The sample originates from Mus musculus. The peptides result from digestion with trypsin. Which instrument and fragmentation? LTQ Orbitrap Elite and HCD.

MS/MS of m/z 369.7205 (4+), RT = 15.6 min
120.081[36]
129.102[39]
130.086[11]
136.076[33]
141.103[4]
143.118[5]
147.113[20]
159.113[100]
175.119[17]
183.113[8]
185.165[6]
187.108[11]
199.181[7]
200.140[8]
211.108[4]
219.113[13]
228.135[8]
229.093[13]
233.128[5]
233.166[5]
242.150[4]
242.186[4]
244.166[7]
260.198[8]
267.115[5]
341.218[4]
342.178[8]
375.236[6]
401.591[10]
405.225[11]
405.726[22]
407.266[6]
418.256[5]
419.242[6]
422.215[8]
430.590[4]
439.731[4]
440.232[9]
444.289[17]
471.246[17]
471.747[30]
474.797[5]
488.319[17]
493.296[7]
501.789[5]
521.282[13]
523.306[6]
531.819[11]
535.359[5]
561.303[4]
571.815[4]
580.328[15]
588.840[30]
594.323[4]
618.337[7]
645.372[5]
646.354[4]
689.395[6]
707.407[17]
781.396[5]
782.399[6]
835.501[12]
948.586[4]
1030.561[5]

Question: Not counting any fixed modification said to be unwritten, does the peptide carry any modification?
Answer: No modifications to list.

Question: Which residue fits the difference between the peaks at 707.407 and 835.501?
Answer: With a residue mass of 128.095, lysine (K) matches the gap of 128.094.

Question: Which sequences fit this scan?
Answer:
  SVLNNLKGDKFIK | secure, 99%

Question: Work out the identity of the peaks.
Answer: 120.081 (imm(F)) | 129.102 (y1-18) | 130.086 (y1-17) | 147.113 (y1) | 159.113 (a2) | 187.108 (b2) | 200.140 (LN-28 internal) | 228.135 (LN internal) | 229.093 (NN internal) | 242.186 (y2-18) | 260.198 (y2) | 342.178 (LNN internal) | 405.225 (b8-17^2) | 407.266 (y3) | 418.256 (y7^2) | 430.590 (y11^3) | 474.797 (y8^2) | 523.306 (y9-17^2) | 531.819 (y9^2) | 535.359 (y4) | 580.328 (y10-17^2) | 588.840 (y10^2) | 689.395 (y6-18) | 707.407 (y6) | 835.501 (y7) | 948.586 (y8)